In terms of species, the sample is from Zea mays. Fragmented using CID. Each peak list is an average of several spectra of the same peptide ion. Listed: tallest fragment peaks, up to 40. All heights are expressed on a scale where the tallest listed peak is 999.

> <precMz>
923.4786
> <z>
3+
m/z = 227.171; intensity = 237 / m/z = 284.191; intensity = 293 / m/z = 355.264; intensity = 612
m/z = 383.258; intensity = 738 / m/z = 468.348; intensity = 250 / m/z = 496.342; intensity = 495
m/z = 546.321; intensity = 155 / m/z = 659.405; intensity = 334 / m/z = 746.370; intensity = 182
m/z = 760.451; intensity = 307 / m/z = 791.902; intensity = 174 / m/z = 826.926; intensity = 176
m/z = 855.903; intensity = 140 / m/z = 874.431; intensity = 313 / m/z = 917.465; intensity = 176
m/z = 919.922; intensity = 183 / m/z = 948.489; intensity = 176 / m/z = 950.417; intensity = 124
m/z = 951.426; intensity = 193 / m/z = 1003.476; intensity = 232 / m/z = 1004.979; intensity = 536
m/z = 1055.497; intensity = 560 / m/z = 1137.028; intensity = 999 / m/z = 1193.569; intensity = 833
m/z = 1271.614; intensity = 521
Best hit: LLGVIYTGLEQHEQALEQNEISQR, 90%
Elemental formula: C120H194N34O41
Bonds covered: 11 of 23
Identified fragments:
mz,ion
227.171,b(2)
284.191,b(3)
355.264,a(4)
383.258,b(4)
468.348,a(5)
496.342,b(5)
659.405,b(6)
746.370,y(6)
760.451,b(7)
826.926,b(15)^2+
874.431,y(7)
917.465,parent-18^3+
919.922,y(15)^2+
1003.476,y(8)
1004.979,y(17)^2+
1055.497,y(18)^2+
1137.028,y(19)^2+
1193.569,y(20)^2+
1271.614,y(22)^2+